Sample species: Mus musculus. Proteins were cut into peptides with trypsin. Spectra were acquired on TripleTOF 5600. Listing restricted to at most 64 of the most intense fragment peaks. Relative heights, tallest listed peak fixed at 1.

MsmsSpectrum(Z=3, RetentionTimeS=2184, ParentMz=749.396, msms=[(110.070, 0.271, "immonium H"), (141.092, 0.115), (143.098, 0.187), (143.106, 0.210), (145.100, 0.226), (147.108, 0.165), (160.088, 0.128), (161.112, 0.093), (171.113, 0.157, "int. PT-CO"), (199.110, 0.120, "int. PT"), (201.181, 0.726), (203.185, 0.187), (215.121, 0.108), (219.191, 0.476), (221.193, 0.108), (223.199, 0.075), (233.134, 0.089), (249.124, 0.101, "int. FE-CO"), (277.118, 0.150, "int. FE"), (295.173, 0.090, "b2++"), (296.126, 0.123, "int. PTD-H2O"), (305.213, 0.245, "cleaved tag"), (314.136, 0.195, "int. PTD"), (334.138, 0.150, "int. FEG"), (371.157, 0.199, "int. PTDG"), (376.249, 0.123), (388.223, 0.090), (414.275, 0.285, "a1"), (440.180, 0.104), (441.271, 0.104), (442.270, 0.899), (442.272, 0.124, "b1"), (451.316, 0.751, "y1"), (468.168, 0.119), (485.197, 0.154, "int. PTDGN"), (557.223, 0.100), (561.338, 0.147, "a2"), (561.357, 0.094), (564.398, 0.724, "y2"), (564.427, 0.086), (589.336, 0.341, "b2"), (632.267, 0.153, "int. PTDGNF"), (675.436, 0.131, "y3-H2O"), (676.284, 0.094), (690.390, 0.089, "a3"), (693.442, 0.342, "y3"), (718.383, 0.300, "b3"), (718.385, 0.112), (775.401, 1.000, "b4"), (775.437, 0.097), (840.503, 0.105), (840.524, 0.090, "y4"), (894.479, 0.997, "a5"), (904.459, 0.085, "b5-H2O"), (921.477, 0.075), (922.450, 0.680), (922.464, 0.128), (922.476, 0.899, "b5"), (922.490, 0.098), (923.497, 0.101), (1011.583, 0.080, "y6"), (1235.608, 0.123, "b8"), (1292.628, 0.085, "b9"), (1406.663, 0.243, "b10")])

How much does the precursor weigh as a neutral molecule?
A neutral mass of 2245.166 Da follows from (m/z − 1.00728) × 3.

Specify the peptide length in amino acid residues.
14 residues long.

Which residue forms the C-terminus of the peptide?
Lysine (K)

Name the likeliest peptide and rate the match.
(itraq8)-HFEGFPTDGNFELK(itraq8) (prob. 99%)

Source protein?
Prostaglandin reductase 1 (Ptgr1, Q91YR9), residues 12 to 25.

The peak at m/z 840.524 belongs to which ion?
The ion y4 gives the peak at m/z 840.524; it corresponds to the last 4 residues (FELK), charge 1+.

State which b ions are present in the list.
b1, b2, b3, b4, b5, b8, b9 and b10.